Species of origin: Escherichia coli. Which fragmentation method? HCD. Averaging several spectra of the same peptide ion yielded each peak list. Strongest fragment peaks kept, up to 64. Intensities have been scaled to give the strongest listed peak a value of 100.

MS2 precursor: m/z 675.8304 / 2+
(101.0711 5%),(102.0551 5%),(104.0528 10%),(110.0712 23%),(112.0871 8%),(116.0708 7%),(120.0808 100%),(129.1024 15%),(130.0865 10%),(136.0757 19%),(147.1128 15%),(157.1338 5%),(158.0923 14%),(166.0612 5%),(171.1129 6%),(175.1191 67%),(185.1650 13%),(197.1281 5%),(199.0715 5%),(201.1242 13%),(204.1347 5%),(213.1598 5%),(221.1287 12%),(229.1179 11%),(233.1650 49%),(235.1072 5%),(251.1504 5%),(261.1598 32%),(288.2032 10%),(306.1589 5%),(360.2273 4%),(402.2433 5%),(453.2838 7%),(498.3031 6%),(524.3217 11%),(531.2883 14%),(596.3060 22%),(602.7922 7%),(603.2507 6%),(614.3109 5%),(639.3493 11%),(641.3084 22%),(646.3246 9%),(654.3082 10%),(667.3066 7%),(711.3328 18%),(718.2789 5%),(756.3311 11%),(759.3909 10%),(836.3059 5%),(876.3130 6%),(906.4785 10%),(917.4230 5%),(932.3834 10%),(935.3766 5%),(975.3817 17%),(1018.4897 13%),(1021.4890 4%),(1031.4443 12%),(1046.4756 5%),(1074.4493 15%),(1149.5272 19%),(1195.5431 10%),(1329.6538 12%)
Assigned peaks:
m/z 175.1191: y1+ +R
m/z 402.2433: y4+ +LGG
m/z 531.2883: y5+ +E
m/z 646.3246: y6+ +D
m/z 759.3909: y7+ +I
m/z 906.4785: y8+ +F
m/z 1021.4890: y9+ +D
m/z 229.1179: b2+ +LD
m/z 158.0923: y1-NH3+
m/z 201.1242: a2+
m/z 667.3066: precursor-NH3++
m/z 102.0551: E immonium
m/z 112.0871: R-NH3 immonium
m/z 120.0808: F immonium
Top candidate: LDTDFIDELGGR (99%)
Modifications: none | Molecular formula: C58H91N15O22 | Calculated mass: 1349.6463 Da | Bond coverage: 8 of 11 | Protein's organism: Escherichia coli